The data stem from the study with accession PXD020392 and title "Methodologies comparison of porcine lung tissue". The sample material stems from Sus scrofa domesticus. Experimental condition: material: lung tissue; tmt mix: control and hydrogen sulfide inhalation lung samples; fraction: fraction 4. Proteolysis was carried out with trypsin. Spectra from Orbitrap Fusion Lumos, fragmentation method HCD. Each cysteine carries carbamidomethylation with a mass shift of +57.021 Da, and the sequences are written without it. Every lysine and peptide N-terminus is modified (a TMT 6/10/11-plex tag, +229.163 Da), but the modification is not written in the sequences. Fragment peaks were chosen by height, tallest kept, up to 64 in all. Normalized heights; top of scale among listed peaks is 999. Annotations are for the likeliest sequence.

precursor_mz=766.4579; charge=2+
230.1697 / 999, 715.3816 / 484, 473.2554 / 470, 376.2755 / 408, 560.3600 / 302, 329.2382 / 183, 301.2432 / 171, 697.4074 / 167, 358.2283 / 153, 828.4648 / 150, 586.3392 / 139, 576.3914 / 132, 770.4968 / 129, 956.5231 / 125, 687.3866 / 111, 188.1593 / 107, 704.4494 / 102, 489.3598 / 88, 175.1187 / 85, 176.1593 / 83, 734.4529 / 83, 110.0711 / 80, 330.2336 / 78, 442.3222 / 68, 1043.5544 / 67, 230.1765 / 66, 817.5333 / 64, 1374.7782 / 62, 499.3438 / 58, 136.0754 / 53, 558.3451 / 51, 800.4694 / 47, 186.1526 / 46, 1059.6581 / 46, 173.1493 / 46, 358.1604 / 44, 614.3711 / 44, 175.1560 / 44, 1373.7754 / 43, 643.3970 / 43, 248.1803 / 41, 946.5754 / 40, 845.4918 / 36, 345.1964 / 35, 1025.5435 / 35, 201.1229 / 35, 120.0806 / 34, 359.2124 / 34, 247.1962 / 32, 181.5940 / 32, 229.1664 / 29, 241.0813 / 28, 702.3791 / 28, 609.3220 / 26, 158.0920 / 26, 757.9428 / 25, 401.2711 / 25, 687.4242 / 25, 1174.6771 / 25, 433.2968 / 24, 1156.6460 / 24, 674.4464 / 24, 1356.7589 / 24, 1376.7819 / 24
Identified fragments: y1 376.2755; y2 489.3598; y3 576.3914; y4 704.4494; y5 817.5333; y6 946.5754; y7 1059.6581; y8 1174.6771; b1 358.2283; b2 473.2554; b3 586.3392; b4 715.3816; b5 828.4648; b6 956.5231; b7 1043.5544; b8 1156.6460; y4-NH3 687.4242; b7-H2O 1025.5435; a1 330.2336; a3 558.3451; a4 687.3866; a5 800.4694; parent-NH3++ 757.9428; internal SL 201.1229; internal DLE 358.1604; cleaved tag 230.1697
Best match: QDLEIQSLK, 0.99
PTMs: only the fixed ones
Share of listed intensity explained: 62%
Protein match: Golgin B1 (GOLGB1, A0A0B8RVV9)
Location: 1316-1324
Order taken from the database: none